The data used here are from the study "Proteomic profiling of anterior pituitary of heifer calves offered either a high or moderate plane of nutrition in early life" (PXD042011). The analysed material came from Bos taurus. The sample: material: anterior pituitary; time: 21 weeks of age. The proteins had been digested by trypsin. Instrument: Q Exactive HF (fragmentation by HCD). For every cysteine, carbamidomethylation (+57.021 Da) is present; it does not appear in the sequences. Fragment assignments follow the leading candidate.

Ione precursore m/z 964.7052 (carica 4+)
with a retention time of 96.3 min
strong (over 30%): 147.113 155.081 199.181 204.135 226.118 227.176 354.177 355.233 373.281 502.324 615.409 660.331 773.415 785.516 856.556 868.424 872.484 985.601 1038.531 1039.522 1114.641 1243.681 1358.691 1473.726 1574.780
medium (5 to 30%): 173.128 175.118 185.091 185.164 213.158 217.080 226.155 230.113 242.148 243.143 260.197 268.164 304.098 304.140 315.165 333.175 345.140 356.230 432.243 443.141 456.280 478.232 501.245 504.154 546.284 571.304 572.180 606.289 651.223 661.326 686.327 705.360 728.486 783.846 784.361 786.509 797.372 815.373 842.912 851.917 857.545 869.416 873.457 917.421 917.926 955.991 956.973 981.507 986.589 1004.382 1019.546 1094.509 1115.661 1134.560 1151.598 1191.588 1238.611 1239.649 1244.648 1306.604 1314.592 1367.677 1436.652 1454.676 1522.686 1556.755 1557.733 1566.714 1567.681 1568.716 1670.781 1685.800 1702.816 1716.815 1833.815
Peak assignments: none
Suggested sequence: none found